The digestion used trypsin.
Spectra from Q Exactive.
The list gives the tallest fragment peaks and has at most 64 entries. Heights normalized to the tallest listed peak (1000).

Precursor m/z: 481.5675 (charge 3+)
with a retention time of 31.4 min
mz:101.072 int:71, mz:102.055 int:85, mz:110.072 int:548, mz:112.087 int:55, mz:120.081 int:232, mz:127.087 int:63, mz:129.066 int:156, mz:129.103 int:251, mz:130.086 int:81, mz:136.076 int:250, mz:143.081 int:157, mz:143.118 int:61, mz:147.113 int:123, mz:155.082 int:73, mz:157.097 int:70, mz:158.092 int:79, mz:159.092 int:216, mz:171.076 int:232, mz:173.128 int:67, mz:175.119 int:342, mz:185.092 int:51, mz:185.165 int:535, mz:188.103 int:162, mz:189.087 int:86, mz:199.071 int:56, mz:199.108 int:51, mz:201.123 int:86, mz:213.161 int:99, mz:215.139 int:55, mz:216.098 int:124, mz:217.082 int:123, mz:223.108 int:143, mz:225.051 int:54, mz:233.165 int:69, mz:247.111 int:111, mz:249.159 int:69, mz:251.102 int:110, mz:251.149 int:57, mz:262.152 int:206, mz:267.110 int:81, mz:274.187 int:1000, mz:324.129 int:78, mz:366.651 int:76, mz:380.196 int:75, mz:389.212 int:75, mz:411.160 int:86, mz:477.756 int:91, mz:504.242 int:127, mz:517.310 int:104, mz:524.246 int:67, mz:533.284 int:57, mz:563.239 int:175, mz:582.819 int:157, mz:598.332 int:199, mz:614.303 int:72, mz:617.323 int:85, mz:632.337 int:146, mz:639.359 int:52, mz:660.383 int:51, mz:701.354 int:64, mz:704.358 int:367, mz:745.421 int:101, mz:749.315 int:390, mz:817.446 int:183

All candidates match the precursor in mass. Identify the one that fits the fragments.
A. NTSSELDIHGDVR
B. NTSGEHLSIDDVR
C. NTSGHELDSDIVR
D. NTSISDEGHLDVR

Answer: B

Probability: 99%
Identified fragments:
y1: 175.119
y2: 274.187
y3: 389.212
y4: 504.242
y5: 617.323
y6: 704.358
y7: 817.446
y8++: 477.756
y11++: 614.303
b2: 216.098
y1-NH3: 158.092
b2-NH3: 199.071
a2: 188.103
int GEH: 324.129
int EHL: 380.196
int SGEH: 411.160
immonium E: 102.055
immonium H: 110.072
immonium R-NH3: 112.087